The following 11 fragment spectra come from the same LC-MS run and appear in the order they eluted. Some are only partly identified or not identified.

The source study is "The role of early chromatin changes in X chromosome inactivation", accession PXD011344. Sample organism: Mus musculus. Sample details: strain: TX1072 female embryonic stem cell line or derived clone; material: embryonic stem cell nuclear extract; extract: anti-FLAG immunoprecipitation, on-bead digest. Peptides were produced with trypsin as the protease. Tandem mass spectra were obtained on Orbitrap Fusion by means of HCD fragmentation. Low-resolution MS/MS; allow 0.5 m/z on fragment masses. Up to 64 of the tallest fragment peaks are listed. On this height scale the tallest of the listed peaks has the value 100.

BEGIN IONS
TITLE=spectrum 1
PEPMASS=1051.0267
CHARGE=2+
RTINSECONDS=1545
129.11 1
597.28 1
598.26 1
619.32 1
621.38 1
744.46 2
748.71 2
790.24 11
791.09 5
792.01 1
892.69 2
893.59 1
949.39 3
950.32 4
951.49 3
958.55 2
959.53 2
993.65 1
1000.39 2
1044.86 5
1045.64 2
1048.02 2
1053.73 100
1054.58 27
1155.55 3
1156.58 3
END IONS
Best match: no reliable match

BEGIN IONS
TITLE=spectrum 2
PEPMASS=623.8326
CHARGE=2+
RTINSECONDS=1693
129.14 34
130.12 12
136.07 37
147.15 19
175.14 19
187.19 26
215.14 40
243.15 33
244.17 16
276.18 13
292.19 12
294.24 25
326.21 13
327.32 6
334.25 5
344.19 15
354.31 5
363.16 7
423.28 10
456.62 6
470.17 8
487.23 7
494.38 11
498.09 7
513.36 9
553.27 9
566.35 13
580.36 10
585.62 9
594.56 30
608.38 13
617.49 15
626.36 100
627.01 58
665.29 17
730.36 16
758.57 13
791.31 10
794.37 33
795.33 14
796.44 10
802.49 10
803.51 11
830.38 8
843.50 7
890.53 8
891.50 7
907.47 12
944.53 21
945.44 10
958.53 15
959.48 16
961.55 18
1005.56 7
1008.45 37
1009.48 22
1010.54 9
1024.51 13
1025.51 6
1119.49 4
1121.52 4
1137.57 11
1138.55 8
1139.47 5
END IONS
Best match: unassigned

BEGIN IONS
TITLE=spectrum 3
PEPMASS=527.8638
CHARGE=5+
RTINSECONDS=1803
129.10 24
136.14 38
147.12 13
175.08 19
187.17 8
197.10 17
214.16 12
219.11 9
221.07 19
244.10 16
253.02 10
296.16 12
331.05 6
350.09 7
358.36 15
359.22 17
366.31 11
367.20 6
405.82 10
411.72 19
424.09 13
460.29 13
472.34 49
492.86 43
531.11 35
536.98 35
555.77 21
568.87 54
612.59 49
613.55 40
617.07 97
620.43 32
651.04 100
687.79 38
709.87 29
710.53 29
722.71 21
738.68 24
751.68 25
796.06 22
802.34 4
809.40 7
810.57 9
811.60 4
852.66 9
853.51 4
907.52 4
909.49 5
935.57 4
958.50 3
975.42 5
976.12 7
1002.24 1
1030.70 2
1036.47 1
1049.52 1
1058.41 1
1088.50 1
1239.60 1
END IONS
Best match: not identified

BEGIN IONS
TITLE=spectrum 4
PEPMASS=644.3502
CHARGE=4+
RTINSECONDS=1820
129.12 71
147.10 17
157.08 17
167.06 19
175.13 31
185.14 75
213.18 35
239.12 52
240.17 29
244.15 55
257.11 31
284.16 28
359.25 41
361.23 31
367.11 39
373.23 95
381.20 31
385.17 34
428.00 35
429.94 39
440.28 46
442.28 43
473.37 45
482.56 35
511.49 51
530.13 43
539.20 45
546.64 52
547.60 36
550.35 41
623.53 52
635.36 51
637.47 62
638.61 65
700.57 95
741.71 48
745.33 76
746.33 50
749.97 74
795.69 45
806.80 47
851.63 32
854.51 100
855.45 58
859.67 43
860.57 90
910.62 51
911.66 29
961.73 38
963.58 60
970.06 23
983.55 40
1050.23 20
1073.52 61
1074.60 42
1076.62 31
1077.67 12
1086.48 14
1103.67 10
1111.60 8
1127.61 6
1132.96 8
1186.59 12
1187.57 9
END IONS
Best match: no confident match

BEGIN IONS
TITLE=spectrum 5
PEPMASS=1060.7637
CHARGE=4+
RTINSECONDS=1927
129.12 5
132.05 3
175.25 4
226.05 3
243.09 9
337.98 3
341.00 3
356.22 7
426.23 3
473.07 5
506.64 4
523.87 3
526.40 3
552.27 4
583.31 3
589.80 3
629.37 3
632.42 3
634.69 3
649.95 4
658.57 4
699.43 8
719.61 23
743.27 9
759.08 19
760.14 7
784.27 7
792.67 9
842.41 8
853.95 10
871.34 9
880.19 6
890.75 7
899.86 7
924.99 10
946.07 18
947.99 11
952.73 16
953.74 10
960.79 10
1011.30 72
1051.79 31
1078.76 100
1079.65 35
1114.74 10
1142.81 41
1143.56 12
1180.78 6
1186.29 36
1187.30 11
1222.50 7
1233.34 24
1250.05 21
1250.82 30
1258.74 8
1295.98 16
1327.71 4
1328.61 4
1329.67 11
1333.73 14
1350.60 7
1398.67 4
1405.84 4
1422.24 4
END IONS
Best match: unidentified

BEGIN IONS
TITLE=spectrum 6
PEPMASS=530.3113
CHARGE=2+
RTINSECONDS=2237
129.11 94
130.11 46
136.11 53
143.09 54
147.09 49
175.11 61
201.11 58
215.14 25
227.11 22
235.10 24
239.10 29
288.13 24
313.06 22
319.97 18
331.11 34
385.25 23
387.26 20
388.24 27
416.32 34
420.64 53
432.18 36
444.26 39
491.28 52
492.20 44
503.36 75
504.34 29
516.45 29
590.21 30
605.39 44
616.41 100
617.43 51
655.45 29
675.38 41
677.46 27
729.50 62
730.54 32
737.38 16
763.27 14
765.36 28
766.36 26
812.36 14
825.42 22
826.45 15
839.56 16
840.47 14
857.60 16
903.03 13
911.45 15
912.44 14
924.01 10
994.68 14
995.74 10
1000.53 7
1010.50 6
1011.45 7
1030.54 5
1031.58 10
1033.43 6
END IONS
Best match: SNELLSKLR
Reliability: highly likely, 95%
Other candidates: -
Mods: none
Mass error: -0.3 ppm
Cleavages seen: 6 of 8
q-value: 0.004
Species: Mus musculus
Order not fixed by the main ion series: S1-E3
Marked peaks:
| m/z | ion |
|---|---|
| 616.41 | y5 |
| 503.36 | y4 |
| 729.50 | y6 |
| 175.11 | y1 |
| 617.43 | y5 M+1 |
| 444.26 | b4 |
| 331.11 | b3 |
| 416.32 | y3 |
| 730.54 | y6 M+1 |
| 504.34 | y4 M+1 |
| 288.13 | y2 |
| 313.06 | b3-H2O |

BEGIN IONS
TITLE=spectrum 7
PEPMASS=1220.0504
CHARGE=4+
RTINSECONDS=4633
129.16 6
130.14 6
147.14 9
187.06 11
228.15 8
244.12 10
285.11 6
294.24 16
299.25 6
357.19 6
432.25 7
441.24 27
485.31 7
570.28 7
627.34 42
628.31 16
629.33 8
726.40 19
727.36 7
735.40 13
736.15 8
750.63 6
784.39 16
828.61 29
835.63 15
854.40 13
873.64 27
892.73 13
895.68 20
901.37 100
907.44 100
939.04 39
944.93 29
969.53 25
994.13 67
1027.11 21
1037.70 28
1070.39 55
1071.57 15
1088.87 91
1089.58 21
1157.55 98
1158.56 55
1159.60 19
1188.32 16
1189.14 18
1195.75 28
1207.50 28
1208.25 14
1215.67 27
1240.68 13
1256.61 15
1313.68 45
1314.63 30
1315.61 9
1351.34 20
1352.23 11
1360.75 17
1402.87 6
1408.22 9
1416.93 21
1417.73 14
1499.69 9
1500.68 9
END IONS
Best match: unassigned

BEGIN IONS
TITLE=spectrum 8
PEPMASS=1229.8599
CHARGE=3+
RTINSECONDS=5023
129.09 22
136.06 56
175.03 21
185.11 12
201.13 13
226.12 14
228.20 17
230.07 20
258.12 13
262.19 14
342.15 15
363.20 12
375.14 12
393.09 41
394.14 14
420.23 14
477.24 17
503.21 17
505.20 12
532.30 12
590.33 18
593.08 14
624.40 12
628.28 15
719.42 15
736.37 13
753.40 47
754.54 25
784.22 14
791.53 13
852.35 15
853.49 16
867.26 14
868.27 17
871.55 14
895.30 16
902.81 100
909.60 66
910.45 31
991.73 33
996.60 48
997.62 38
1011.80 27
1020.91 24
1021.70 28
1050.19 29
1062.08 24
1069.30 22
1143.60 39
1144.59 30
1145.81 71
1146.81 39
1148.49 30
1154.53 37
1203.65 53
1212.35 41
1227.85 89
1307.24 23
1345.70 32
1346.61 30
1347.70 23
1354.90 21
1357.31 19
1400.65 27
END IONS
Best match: unknown

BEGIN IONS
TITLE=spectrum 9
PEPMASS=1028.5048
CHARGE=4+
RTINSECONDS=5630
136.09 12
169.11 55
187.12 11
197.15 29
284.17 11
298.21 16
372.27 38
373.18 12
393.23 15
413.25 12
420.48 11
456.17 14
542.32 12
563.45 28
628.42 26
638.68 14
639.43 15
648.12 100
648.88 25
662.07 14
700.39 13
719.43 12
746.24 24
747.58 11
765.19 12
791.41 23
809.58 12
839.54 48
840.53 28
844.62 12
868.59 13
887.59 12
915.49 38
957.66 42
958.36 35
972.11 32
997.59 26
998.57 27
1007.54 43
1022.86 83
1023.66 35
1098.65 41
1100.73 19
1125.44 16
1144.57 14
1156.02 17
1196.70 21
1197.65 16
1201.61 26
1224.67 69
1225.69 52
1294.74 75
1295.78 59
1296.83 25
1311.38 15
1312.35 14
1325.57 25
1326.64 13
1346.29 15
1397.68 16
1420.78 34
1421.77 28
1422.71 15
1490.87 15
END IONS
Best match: unidentified

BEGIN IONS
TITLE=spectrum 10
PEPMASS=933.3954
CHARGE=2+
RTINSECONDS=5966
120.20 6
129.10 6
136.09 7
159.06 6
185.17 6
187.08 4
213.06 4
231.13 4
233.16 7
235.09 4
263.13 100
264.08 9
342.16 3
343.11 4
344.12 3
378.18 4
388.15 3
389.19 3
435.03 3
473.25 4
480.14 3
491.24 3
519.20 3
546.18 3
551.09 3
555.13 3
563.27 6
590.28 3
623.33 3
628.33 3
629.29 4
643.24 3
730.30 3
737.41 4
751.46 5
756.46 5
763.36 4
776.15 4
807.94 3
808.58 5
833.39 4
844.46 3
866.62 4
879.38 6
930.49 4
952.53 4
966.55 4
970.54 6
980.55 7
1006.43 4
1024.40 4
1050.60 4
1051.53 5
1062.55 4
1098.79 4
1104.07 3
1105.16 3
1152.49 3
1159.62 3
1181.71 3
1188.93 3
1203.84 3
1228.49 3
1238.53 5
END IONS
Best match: FITEYDNSAQDFGDPF
Reliability: highly likely, 85%
Other candidates: -
Mods: none
Mass error: -1.6 ppm
Cleavages seen: 4 of 15
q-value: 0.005
Species: Mus musculus
Order not fixed by the main ion series: F1-E4, Y5-S8, A9-G13, P15-F16
Marked peaks:
| m/z | ion |
|---|---|
| 263.13 | y2 |
| 136.09 | imm Y |
| 233.16 | a2 |
| 970.54 | b8 |
| 879.38 | y8-NH3 |
| 751.46 | b6-H2O |
| 473.25 | b4-H2O |
| 378.18 | y3 |
| 952.53 | b8-H2O |
| 1024.40 | b9-NH3 |
| 491.24 | b4 |
| 1152.49 | b10-NH3 |

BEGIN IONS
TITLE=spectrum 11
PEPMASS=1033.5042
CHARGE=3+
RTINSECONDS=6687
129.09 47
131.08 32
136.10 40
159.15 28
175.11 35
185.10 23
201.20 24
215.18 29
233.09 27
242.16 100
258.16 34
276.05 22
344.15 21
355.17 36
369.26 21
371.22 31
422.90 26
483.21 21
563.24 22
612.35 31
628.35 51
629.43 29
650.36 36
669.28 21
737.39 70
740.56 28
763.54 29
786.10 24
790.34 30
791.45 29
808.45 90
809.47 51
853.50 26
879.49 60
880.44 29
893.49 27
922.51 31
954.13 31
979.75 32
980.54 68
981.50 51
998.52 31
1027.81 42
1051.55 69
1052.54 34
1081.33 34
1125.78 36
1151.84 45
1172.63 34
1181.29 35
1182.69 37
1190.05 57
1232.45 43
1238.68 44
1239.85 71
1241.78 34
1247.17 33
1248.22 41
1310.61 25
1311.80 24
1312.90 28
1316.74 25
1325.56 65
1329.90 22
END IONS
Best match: unidentified